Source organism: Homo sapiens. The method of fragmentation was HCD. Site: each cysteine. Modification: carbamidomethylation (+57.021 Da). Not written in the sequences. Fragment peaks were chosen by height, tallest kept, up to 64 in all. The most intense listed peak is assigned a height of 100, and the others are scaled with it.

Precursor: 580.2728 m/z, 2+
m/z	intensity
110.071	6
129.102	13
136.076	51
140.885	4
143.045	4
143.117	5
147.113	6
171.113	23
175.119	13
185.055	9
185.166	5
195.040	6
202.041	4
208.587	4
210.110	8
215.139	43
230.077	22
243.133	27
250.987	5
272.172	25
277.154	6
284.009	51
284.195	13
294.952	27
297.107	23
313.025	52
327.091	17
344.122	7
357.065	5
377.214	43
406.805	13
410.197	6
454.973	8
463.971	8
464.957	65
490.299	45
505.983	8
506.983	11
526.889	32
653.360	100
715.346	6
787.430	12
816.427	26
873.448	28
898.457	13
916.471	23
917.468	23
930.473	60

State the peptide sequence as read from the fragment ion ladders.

Precursor at m/z 580.2728 and 2+, hence neutral mass 1158.531 Da.

y series, reading in from the C-terminus, initial value water plus a proton (19.018):
y1 175.119: +156.101 = R
y3 377.214: +202.095 = possibly A + M, or T + T (order not shown)
y4 490.299: +113.085 = L/I
y5 653.360: +163.061 = Y
y6 816.427: +163.067 = Y
y7 873.448: +57.021 = G
y8 930.473: +57.025 = G
From the last y ion up to MH+: 229.07 = possibly D + N (order not shown)

Beginning at a proton (1.007), read the b ions from the N-terminus:
b2 230.077: +229.070 = possibly D + N (order not shown)
b ion 344.122: +114.045 = tentatively N, or G + G

These steps get as far as [gap 229.070]GGYYL[gap 202.095]R, leaving the gaps open. Each L may be isoleucine.

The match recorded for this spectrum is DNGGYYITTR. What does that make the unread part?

229.070 Da is DN, whose residues add up to 229.070.
202.095 Da is TT, whose residues add up to 202.095.
Total: 1158.531 Da calculated, 1158.531 Da from the precursor.

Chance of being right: 0.99
Peak annotations:
653.36: y_5
930.47: y_8
136.08: Imm-Y
490.30: y_4
377.21: y_3
215.14: internal-IT
873.45: y_7
816.43: y_6
230.08: b_2
327.09: b_4-NH3
175.12: y_1
344.12: b_4
277.15: internal-YI